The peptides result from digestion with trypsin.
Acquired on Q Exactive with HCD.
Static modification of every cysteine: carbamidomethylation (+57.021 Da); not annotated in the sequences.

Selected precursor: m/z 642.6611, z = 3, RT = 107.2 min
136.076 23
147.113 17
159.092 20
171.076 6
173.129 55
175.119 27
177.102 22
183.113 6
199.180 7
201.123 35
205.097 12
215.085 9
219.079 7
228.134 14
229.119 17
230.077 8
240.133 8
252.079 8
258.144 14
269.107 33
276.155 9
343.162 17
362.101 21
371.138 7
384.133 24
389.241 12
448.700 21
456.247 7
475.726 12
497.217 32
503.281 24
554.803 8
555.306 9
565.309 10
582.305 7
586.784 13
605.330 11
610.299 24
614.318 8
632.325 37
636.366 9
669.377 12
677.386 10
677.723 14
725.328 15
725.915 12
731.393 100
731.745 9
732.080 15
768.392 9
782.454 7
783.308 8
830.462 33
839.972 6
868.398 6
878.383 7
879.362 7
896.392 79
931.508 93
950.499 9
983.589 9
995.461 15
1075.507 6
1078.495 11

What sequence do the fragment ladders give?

Precursor m/z 642.6611, charge 3+, neutral mass 1924.961 Da.

y series, read from the C-terminus, beginning at water plus a proton (19.018):
y1 147.113: +128.095 = K
y2 276.155: +129.042 = E
y3 389.241: +113.086 = L/I
y4 503.281: +114.040 = N
y5 632.325: +129.044 = E
y6 731.393: +99.068 = V
y7 830.462: +99.069 = V
y8 931.508: +101.046 = T
Delta mass, final y ion to intact peptide (MH+): 994.46 = residues not identified by this step

b series from the N-terminal end, starting value H+ (1.007):
b2 269.107: +268.100 = a gap that could be H + M
b3 384.133: +115.026 = D
b4 497.217: +113.084 = L/I
b5 610.299: +113.082 = L/I
b6 725.328: +115.029 = D
b8 896.392: +171.064 = a gap that could be G + N
b9 995.461: +99.069 = V

These steps get as far as [268.100 Da]DLLD[171.064 Da]VTVVENLEK, leaving the gaps open. Read L as L or I.

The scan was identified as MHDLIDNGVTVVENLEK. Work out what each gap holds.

The gap of 268.100 is MH, calculated 268.099.
The gap of 171.064 is NG, calculated 171.064.
Calculated mass 1924.956 Da; observed 1924.961 Da.

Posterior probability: 99%
Peak labels: 147.113 = y1 | 276.155 = y2 | 389.241 = y3 | 503.281 = y4 | 632.325 = y5 | 731.393 = y6 | 830.462 = y7 | 931.508 = y8 | 269.107 = b2 | 384.133 = b3 | 497.217 = b4 | 610.299 = b5 | 725.328 = b6 | 896.392 = b8 | 448.700 = b8²⁺ | 995.461 = b9 | 258.144 = y2-H2O | 614.318 = y5-H2O | 878.383 = b8-H2O | 879.362 = b8-NH3 | 1078.495 = b10-H2O | 582.305 = a5 | 868.398 = a8 | 173.129 = internal-VT-CO | 183.113 = internal-VT-H2O | 201.123 = internal-VT | 228.134 = internal-NL | 229.119 = internal-DL | 230.077 = internal-DN | 343.162 = internal-IDN | 456.247 = internal-LIDN